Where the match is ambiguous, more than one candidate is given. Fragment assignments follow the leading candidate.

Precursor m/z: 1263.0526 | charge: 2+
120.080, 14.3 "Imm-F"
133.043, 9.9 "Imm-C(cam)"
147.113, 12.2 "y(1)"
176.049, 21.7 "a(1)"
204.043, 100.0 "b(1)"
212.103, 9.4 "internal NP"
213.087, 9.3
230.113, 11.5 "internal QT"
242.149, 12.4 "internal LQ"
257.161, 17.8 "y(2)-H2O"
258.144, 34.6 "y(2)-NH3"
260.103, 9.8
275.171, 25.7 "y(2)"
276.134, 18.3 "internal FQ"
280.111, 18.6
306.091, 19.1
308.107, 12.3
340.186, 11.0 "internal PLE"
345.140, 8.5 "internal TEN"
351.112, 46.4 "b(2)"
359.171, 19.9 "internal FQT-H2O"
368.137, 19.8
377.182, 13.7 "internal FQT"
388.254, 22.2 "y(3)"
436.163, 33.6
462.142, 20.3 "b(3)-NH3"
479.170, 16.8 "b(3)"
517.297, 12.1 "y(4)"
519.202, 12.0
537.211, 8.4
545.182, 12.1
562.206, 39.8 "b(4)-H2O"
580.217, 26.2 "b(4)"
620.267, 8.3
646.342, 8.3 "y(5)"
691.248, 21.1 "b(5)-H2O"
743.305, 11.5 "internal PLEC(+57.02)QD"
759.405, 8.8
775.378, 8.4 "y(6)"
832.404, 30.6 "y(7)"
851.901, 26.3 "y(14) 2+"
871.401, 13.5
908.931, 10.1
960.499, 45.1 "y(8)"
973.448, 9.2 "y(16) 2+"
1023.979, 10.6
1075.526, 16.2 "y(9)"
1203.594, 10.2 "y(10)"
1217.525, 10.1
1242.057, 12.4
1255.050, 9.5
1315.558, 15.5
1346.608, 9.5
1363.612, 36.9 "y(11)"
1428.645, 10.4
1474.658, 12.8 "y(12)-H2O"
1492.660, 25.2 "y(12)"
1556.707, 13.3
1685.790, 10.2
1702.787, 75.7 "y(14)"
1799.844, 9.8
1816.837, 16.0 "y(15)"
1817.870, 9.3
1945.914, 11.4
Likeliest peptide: (+43.01)-C(+57.02)FQTENPLEC(+57.02)QDKGEEELQK - 99%
Mods: carbamylation on the N-terminus, carbamidomethylation on C1 and carbamidomethylation on C10 | Monoisotopic mass: 2524.0846 Da | Precursor error: +2.4 ppm | Cleavages seen: 18 of 19 | From protein: Alpha-fetoprotein (AFP, P02771) | Organism: Homo sapiens

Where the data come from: Sampled organism(s): Homo sapiens. Experimental condition: clinical group: histologically normal; time: fetal; material: heart; extract: basic reversed-phase peptide fractionation; method: basic reversed-phase fractionation, LTQ Orbitrap Elite; fraction: 05. Cleaved with trypsin. How were the ions fragmented? By HCD.